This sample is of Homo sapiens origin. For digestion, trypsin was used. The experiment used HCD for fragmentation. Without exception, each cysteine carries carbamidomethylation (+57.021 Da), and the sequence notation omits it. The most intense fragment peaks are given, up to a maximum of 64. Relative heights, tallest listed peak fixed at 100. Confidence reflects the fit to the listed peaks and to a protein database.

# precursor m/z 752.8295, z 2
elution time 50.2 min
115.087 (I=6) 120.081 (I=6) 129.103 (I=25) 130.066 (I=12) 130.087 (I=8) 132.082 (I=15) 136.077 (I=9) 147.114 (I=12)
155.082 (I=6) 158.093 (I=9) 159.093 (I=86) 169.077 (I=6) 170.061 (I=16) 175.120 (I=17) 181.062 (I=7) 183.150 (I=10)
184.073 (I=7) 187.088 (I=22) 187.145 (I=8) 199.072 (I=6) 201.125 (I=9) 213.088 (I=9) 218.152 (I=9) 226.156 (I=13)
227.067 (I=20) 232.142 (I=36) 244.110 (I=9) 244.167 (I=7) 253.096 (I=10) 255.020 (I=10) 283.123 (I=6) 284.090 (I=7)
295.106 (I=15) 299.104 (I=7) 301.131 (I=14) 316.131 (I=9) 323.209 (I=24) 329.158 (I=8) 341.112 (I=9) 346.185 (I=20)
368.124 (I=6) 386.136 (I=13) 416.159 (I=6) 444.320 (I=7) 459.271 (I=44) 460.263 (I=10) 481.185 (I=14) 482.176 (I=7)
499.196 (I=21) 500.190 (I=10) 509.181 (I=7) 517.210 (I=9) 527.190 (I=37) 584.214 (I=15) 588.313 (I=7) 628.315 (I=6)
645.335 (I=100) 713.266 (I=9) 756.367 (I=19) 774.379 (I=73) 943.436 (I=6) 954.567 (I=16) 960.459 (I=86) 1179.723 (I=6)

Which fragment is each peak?
y1-NH3 = 158.09 | imm W = 159.09 | y1 = 175.12 | b2-H2O = 227.07 | y2 = 232.14 | int. GW = 244.11 | b3-H2O = 284.09 | int. GGW = 301.13 | int. WE = 316.13 | y3-NH3 = 329.16 | b4-H2O = 341.11 | y3 = 346.19 | int. DGGW = 416.16 | y4 = 459.27 | b5-H2O = 527.19 | y5 = 588.31 | y6-NH3 = 628.32 | y6 = 645.34 | b6-H2O = 713.27 | y7-H2O = 756.37 | y7 = 774.38 | y8-NH3 = 943.44 | y8 = 960.46

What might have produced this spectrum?
EDGGWWEGQ(+0.98)INGR, probability 0.95

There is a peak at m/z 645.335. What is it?
Ion y6 is the peak at m/z 645.335: the last 6 residues (GQINGR), charge 1+.